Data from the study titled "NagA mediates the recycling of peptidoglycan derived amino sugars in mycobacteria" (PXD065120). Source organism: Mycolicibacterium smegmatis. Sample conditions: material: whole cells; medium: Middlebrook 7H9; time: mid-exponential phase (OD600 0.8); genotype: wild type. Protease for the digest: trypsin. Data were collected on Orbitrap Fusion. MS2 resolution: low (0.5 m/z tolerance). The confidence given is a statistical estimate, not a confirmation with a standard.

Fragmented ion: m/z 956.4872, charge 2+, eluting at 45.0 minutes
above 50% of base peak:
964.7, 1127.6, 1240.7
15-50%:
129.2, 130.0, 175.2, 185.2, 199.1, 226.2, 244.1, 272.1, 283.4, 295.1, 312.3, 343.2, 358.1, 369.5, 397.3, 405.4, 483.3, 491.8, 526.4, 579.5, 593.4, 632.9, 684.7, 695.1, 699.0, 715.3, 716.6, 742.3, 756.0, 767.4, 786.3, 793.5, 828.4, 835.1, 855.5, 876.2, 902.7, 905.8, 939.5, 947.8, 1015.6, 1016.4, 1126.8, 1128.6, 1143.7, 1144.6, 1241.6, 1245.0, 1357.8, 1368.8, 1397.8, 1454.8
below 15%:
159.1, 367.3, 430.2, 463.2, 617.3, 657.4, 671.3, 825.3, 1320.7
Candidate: ENADNKLYGNLSHLAPR, almost certain, 99%
Mods: none | Chemical formula: C82H130N26O27 | Monoisotopic mass: 1910.9599 Da | Explained intensity: 40% | Backbone bonds with an ion: 11 of 16 | Protein: tRNA-2-methylthio-N(6)-dimethylallyladenosine synthase (miaB, A0QVX5) | Measured neutral mass: 1910.960 Da | Order not shown by the fragments: E1-N2, A3-D4, G9-N10, L11-S12, H13-L14
Matched peaks: y1 = 175.2; b2-H2O = 226.2; b2 = 244.1; y2 = 272.1; y3 = 343.2; b4 = 430.2; y5 = 593.4; y13^2 = 742.3; b7-H2O = 767.4; y7 = 793.5; y15^2 = 835.1; precursor-H2O^2 = 947.8; y9 = 964.7; y10 = 1127.6; y10 M+1 = 1128.6; y11 = 1240.7; y11 M+1 = 1241.6; y12 = 1368.8